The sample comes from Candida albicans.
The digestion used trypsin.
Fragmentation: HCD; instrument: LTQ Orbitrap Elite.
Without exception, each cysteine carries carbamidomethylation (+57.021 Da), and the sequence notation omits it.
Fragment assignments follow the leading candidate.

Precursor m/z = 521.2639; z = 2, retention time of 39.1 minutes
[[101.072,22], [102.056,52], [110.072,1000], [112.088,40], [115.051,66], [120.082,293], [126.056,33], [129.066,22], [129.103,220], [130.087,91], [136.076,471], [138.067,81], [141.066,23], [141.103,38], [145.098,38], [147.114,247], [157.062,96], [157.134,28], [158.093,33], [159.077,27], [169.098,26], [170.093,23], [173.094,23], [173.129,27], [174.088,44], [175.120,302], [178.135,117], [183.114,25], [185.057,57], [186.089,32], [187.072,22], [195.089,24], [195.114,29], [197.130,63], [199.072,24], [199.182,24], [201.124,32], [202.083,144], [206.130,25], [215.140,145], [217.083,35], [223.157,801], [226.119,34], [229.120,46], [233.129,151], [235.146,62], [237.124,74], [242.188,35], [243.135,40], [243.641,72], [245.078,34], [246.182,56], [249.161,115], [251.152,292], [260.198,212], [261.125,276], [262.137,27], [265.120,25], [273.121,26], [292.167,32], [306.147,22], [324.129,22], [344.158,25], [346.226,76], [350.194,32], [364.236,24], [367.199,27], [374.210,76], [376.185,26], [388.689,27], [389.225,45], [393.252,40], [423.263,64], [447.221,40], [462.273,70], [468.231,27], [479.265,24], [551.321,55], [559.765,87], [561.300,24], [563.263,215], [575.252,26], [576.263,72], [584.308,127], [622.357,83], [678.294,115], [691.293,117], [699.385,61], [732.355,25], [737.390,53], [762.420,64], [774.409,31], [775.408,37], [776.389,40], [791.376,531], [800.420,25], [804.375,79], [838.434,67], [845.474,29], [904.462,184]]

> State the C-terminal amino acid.
Arginine (R).

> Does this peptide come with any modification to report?
No.

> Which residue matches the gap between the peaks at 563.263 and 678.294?
The two peaks differ by 115.031; this matches aspartate (D), residue mass 115.027.

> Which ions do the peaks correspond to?
175.120 y1 +R | 563.263 y5 | 678.294 y6 +D | 791.376 y7 +I | 904.462 y8 +I | 251.152 b2 +HI | 364.236 b3 +I | 479.265 b4 +D | 158.093 y1-17 | 273.121 y2-17 | 344.158 y3-17 | 346.226 b3-18 | 223.157 a2 | 110.072 immonium H | 112.088 immonium R-17

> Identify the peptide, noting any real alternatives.
HIIDMAADR, almost certain, 99%

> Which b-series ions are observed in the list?
b2, b3 and b4.

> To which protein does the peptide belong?
Ribonucleoside-diphosphate reductase (RNR1, Q5A0N3), residues 693 to 701.